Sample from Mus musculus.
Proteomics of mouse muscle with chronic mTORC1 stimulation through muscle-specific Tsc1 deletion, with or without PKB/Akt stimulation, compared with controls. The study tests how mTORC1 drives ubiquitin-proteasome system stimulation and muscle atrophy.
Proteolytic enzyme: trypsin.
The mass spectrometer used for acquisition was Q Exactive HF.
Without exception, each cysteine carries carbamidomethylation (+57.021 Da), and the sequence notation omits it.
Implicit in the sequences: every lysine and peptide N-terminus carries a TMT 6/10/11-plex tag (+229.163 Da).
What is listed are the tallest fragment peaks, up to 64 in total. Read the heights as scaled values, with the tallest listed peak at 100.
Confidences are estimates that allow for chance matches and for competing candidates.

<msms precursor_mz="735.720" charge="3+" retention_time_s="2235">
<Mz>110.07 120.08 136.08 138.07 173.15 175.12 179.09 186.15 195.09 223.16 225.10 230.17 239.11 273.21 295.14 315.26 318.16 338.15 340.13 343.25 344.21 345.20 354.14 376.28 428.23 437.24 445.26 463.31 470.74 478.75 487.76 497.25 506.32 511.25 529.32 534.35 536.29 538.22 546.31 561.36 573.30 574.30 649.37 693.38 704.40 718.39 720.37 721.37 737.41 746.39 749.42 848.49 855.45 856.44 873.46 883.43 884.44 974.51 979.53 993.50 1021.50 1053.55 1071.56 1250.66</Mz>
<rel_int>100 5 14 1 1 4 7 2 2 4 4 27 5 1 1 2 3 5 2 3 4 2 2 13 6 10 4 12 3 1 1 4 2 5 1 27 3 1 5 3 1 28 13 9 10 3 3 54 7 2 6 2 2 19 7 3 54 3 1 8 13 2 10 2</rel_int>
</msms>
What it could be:
1) NTEFYHIPTHSDASK [very strong]
Explained intensity: 85%
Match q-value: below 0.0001
Protein's organism: Mus musculus
Observed mass: 2204.138 Da
Residues whose order the peaks leave open: H10-S11
Matched peaks: [(376.28, "y1"), (463.31, "y2"), (534.35, "y3"), (649.37, "y4"), (873.46, "y6"), (437.24, "y6^2"), (974.51, "y7"), (487.76, "y7^2"), (1071.56, "y8"), (536.29, "y8^2"), (344.21, "b1"), (445.26, "b2"), (574.30, "b3"), (721.37, "b4"), (884.44, "b5"), (1021.50, "b6"), (511.25, "b6^2"), (223.16, "y2-H2O^2"), (718.39, "y5-H2O"), (855.45, "y6-H2O"), (856.44, "y6-NH3"), (478.75, "y7-H2O^2"), (1053.55, "y8-H2O"), (428.23, "b2-NH3"), (546.31, "a3"), (693.38, "a4"), (993.50, "a6"), (225.10, "int. HS"), (239.11, "int. TH"), (340.13, "int. HSD"), (538.22, "int. PTHSD"), (110.07, "H immonium"), (120.08, "F immonium"), (136.08, "Y immonium"), (230.17, "cleaved tag")]